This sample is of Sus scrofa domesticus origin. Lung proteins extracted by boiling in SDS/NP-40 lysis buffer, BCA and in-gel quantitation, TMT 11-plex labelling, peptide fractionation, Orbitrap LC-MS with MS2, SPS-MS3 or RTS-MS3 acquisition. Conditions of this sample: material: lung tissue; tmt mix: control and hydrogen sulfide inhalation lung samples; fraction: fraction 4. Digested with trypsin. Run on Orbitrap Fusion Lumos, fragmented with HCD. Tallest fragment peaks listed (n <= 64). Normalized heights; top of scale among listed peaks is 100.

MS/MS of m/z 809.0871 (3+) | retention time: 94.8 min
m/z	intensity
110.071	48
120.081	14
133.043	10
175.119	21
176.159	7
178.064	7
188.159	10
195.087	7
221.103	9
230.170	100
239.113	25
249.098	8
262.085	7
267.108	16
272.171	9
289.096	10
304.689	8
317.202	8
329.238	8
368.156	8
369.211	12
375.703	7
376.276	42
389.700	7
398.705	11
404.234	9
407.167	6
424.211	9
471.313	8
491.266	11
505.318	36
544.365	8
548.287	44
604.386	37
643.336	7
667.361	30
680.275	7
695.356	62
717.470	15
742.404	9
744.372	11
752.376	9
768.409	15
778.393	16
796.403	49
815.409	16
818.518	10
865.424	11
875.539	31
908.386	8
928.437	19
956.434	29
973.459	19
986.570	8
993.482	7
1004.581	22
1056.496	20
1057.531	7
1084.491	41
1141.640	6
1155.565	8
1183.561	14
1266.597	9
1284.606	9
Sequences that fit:
#1 (+229.16)-SSSGFTC(+57.02)QVTHEGTIVEK(+229.16) | 0.99
Modifications: a TMT 6/10/11-plex tag on the N-terminus, carbamidomethylation on C7 and a TMT 6/10/11-plex tag on K18; Formula: C98[13C]8H171N25[15N]2O35S; Error: +1.4 ppm; Backbone bonds with an ion: 17 of 17; Measured neutral mass: 2424.239 Da
Labelled peaks: y1 +K(+229.16) 376.276; y2 +E 505.318; y3 +V 604.386; y4 +I 717.470; y5 +T 818.518; y6 +G 875.539; y7 +E 1004.581; y8 +H 1141.640; b1 +(+229.16)-S 317.202; b2 +S 404.234; b3 +S 491.266; b4 +G 548.287; b5 +F 695.356; b6 +T 796.403; b7 +C(+57.02) 956.434; b8 +Q 1084.491; b9 +V 1183.561; b10 +T 1284.606; y7-H2O 986.570; b6-H2O 778.393; b10-H2O 1266.597; a5 667.361; a6 768.409; a7 928.437; a8 1056.496; a9 1155.565; int(TH-H2O) 221.103; int(TH) 239.113; int(HE-H2O) 249.098; int(TC(+57.02)) 262.085; int(HE) 267.108; int(C(+57.02)Q) 289.096; int(THE) 368.156; immonium H 110.071; immonium F 120.081; immonium C(cam) 133.043; cleaved tag 230.170